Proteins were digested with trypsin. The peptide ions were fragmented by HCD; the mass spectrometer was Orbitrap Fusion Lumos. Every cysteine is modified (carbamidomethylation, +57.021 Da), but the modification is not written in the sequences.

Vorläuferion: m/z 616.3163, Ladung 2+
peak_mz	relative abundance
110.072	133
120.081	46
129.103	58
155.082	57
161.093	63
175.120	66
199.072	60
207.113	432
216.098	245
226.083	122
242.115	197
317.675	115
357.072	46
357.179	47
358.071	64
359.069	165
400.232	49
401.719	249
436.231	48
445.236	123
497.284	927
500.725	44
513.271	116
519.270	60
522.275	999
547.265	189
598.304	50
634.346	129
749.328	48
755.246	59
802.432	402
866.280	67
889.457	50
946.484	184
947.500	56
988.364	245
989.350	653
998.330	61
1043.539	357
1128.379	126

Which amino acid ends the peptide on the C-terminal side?
That is arginine (R).

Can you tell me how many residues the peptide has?
13 residues.

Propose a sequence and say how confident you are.
STPGSPAHPPGAR, probability 0.99

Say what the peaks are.
| m/z | ion |
|---|---|
| 175.120 | y(1) +R |
| 400.232 | y(4) +PGA |
| 497.284 | y(5) +P |
| 634.346 | y(6) +H |
| 317.675 | y(6)++ |
| 802.432 | y(8) +PA |
| 401.719 | y(8)++ |
| 889.457 | y(9) +S |
| 445.236 | y(9)++ |
| 946.484 | y(10) +G |
| 1043.539 | y(11) +P |
| 522.275 | y(11)++ |
| 436.231 | y(9)-H2O++ |
| 513.271 | y(11)-H2O++ |
| 161.093 | a(2) |
| 155.082 | internal PG |
| 242.115 | internal PGS |
| 547.265 | internal PGSPAH |
| 110.072 | immonium H |

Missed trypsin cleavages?
None were missed.

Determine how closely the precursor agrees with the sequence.
+6.1 ppm, based on a calculated m/z of 616.3125.